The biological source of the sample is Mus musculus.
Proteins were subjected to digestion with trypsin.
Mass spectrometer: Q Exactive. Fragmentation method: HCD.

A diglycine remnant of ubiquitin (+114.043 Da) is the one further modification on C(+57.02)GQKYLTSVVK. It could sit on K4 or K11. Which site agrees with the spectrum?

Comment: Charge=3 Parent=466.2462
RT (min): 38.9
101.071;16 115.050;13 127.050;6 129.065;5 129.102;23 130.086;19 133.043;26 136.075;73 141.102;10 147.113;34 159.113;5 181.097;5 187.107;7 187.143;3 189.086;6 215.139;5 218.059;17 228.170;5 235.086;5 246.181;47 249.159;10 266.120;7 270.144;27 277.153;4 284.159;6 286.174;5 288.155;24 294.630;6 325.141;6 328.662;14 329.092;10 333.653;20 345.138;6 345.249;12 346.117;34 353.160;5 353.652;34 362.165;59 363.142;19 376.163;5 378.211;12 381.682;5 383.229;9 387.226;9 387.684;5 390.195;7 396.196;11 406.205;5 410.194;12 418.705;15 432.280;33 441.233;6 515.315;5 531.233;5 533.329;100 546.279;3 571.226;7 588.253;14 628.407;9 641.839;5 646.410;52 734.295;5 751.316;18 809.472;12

The modification is on K4: C(+57.02)GQK(+114.04)YLTSVVK. Localization to K4 is in line with y2+ at 246.181, y5+ at 533.329 and y6+ at 646.410; localization to K11 is not.

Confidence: high
Assignments:
| m/z | ion |
|---|---|
| 101.071 | immonium Q |
| 129.102 | y1-H2O+ |
| 130.086 | y1-NH3+ |
| 133.043 | a1+ |
| 136.075 | immonium Y |
| 147.113 | y1+ |
| 159.113 | int SV-CO |
| 187.107 | int SV |
| 187.143 | int LT-CO |
| 189.086 | int TS |
| 215.139 | int LT |
| 218.059 | b2+ |
| 228.170 | y2-H2O+ |
| 246.181 | y2+ |
| 249.159 | int YL-CO |
| 270.144 | int TSV-H2O |
| 277.153 | int YL |
| 286.174 | int SVV |
| 288.155 | int TSV |
| 294.630 | b4++ |
| 329.092 | b3-NH3+ |
| 345.249 | y3+ |
| 346.117 | b3+ |
| 376.163 | b5++ |
| 378.211 | int K(+114.04)Y-CO |
| 387.226 | int TSVV |
| 406.205 | int K(+114.04)Y |
| 432.280 | y4+ |
| 515.315 | y5-H2O+ |
| 533.329 | y5+ |
| 571.226 | b4-NH3+ |
| 588.253 | b4+ |
| 646.410 | y6+ |
| 734.295 | b5-NH3+ |
| 751.316 | b5+ |
| 809.472 | y7+ |